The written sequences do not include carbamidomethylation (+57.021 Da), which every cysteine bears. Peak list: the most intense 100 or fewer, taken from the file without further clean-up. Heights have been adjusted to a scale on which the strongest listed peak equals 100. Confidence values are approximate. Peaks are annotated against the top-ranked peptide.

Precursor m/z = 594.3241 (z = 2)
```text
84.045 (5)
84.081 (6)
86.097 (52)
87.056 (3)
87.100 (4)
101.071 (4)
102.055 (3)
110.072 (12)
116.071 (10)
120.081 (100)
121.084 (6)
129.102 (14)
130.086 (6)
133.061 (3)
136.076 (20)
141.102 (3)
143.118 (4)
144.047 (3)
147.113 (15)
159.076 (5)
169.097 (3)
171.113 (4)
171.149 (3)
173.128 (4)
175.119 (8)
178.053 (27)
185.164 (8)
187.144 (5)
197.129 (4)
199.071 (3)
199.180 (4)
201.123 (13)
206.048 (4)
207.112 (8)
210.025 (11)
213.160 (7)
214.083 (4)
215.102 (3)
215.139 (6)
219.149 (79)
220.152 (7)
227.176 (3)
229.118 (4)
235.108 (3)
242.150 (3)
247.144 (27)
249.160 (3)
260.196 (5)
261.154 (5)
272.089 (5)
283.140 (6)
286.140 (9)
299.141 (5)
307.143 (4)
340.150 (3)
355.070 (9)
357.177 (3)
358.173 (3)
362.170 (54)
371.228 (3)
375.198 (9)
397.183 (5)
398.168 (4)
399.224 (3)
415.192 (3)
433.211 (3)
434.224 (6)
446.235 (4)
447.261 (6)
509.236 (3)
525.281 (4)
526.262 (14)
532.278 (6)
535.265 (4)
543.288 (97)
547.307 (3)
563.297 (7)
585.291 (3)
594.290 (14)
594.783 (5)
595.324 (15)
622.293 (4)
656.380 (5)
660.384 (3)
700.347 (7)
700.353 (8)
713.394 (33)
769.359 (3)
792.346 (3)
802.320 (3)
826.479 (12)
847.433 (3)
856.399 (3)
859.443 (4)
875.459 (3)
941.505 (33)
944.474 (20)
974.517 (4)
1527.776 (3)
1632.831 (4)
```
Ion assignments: 147.113 = y1 | 261.154 = y2 | 375.198 = y3 | 446.235 = y4 | 543.288 = y5 | 713.394 = y7 | 826.479 = y8 | 941.505 = y9 | 247.144 = b2 | 362.170 = b3 | 532.278 = b5 | 129.102 = y1-18 | 130.086 = y1-17 | 358.173 = y3-17 | 526.262 = y5-17 | 219.149 = a2 | 141.102 = internal-PA-28 | 143.118 = internal-IG-28 | 169.097 = internal-PA | 171.113 = internal-IG | 201.123 = internal-DI-28 | 215.102 = internal-VD | 229.118 = internal-DI | 283.140 = internal-PAN | 286.140 = internal-DIG | 397.183 = internal-PANN | 399.224 = internal-DIGI | 84.081 = K-17 immonium | 86.097 = L/I immonium | 87.056 = N immonium | 120.081 = F immonium | 87.100 = L/I immonium M+1 | 121.084 = F immonium M+1 | 220.152 = a2 M+1
Proposed peptide: FVDIGIPANNK - high, 99%
PTMs: none | Formula: C54H86N14O16 | Precursor error: -0.8 ppm | Matched intensity: 63% | Order taken from the database: F1-V2

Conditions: The origin of the sample is Arabidopsis thaliana. Experimental condition: strain: Col-0; material: root; treatment: biotin 150 µM, 1 h; extract: streptavidin pull-down of biotinylated proteins. Enzymatic digestion was performed using trypsin. Spectrometer: Q Exactive HF. Fragments with a clear isotope pattern were recalculated as singly charged ions.